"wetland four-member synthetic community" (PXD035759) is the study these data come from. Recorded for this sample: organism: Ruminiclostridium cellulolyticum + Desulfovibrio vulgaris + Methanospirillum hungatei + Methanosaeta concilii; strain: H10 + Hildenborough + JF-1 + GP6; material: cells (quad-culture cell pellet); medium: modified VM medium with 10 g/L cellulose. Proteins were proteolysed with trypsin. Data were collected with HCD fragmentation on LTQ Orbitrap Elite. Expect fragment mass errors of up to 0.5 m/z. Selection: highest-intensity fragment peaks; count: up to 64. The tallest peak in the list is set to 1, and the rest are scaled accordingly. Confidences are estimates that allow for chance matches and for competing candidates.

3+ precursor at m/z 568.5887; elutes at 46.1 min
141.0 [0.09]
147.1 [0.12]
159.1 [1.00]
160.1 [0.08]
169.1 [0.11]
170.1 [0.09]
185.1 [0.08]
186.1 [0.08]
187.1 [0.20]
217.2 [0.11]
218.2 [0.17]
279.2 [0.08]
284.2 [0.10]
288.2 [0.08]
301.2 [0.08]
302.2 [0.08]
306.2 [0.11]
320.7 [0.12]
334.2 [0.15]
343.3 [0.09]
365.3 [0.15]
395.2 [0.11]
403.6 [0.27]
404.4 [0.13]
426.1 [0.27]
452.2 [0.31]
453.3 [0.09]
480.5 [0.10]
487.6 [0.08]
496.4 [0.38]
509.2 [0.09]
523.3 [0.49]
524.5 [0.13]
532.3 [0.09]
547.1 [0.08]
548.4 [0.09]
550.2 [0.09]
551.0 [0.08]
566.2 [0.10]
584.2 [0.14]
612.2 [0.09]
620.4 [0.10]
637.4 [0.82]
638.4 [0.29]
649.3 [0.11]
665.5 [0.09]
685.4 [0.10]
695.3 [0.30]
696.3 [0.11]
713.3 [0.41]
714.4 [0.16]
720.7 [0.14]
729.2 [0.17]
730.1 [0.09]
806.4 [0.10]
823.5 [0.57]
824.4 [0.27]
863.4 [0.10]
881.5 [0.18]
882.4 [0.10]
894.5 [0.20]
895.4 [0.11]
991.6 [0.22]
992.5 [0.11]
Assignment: YDM[Oxidation]WTPAWNASFAK, 0.99
Modified residues: oxidation on M3
Error: -0.4 ppm
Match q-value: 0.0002
Species: Ruminiclostridium cellulolyticum
Observed mass: 1702.744 Da
Order not fixed by the main ion series: Y1-D2
Peak labels:
* 147.1 = y1
* 218.2 = y2
* 365.3 = y3
* 452.2 = y4
* 523.3 = y5
* 637.4 = y6
* 823.5 = y7
* 894.5 = y8
* 991.6 = y9
* 496.4 = y9(2+)
* 547.1 = y10(2+)
* 279.2 = b2
* 426.1 = b3
* 612.2 = b4
* 713.3 = b5
* 881.5 = b7
* 620.4 = y6-NH3
* 806.4 = y7-NH3
* 695.3 = b5-H2O
* 863.4 = b7-H2O
* 584.2 = a4
* 159.1 = imm(W)
* 453.3 = y4+i
* 524.5 = y5+i
* 638.4 = y6+i
* 696.3 = b5-H2O+i
* 714.4 = b5+i
* 824.4 = y7+i
* 882.4 = b7+i
* 895.4 = y8+i
* 992.5 = y9+i